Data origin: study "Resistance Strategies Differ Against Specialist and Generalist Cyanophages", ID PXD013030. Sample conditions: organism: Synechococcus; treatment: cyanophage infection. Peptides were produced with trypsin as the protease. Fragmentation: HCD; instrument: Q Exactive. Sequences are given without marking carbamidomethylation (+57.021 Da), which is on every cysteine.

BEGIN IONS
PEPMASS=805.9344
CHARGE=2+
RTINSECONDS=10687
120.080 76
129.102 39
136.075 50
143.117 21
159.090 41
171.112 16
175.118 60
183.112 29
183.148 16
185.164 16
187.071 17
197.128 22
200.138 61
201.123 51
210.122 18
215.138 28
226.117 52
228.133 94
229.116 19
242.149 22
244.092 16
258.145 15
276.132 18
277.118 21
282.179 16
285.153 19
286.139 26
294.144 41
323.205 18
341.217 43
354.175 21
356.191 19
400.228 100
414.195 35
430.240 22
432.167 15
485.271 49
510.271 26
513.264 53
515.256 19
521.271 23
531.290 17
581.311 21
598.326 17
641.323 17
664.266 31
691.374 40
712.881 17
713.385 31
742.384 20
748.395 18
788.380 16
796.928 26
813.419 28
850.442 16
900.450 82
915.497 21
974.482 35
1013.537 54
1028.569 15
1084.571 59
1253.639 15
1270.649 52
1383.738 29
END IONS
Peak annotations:
- W immonium, 159.090
- y1, 175.118
- internal IS-18, 183.112
- a2, 200.138
- internal IS, 201.123
- b2-18, 210.122
- internal PQ, 226.117
- b2, 228.133
- b3-18, 323.205
- b3, 341.217
- y3, 400.228
- internal AQVD, 414.195
- b4-17, 510.271
- y4, 515.256
- b5-17, 581.311
- y6, 742.384
- parent-18^2, 796.928
- y7, 813.419
- y8, 900.450
- y9, 1013.537
- y10, 1084.571
- y11, 1270.649
- y12, 1383.738
Best match: QVIWAISAQVDPQR
Assignment confidence: 0.99
Also possible: none
PTMs: none
Formula: C72H115N21O21
Error: -2.1 ppm
Neutral mass: 1609.854 Da